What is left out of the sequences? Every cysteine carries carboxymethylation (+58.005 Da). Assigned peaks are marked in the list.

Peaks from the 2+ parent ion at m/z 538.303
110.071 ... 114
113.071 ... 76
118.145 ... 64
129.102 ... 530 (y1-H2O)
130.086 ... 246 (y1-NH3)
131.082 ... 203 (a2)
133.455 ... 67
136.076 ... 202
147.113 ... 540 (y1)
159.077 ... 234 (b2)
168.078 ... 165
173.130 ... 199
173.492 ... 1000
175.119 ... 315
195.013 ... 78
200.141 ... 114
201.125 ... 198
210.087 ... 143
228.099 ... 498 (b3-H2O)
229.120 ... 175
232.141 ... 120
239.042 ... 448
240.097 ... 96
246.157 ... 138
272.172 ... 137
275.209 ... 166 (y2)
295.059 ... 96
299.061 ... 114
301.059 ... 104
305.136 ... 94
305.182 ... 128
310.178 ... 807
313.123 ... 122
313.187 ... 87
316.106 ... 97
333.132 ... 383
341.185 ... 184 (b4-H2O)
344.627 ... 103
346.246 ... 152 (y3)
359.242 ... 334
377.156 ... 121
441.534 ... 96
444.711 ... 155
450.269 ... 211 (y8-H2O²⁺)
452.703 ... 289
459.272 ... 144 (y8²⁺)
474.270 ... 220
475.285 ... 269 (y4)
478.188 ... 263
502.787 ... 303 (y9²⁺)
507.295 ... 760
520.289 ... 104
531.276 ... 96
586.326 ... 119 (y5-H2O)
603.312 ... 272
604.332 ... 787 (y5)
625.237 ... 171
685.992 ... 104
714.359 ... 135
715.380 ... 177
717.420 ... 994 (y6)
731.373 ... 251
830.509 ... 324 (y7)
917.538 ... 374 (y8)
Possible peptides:
1. ASSLIEEAKK, very strong
Calculated monoisotopic mass: 1074.5921 Da
Matched intensity: 40%
Bonds covered: 9 of 9
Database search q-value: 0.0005
Species: Homo sapiens
Order not fixed by the main ion series: none

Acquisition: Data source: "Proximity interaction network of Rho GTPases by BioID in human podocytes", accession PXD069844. The sample was sourced from Homo sapiens. Recorded for this sample: material: immortalized podocytes, streptavidin pulldown; treatment: BioID bait Rac1; genotype: wild type. Proteins were digested with trypsin. The mass spectrometer used for acquisition was Orbitrap Fusion.